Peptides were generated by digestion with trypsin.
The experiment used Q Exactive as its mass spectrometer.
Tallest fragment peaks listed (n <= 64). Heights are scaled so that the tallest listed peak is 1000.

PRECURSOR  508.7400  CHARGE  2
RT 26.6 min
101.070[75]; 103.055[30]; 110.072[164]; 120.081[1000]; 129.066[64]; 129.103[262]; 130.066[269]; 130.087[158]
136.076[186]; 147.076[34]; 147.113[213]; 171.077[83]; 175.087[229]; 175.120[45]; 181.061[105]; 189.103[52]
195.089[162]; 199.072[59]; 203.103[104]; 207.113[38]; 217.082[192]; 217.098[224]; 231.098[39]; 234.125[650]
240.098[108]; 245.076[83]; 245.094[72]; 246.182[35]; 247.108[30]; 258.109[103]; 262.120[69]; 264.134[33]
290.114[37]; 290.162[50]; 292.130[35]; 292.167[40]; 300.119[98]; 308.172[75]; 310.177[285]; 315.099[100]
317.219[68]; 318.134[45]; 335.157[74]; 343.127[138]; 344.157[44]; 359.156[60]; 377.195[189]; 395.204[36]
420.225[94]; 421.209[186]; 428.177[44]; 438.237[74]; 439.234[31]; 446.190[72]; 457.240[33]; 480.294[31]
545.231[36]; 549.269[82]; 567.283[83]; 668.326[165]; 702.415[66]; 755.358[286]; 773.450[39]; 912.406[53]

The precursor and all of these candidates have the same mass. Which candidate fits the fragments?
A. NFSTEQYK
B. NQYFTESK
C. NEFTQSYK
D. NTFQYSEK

A, that is, NFSTEQYK.

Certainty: confident
Interpreted peaks:
147.113  y1
310.177  y2
438.237  y3
567.283  y4
668.326  y5
755.358  y6
262.120  b2
129.103  y1-H2O
130.087  y1-NH3
292.167  y2-H2O
420.225  y3-H2O
421.209  y3-NH3
549.269  y4-H2O
245.094  b2-NH3
234.125  a2
203.103  internal TE-CO
231.098  internal TE
240.098  internal EQ-H2O
258.109  internal EQ
264.134  internal QY-CO
292.130  internal QY
359.156  internal TEQ
446.190  internal STEQ
101.070  imm(Q)
120.081  imm(F)
136.076  imm(Y)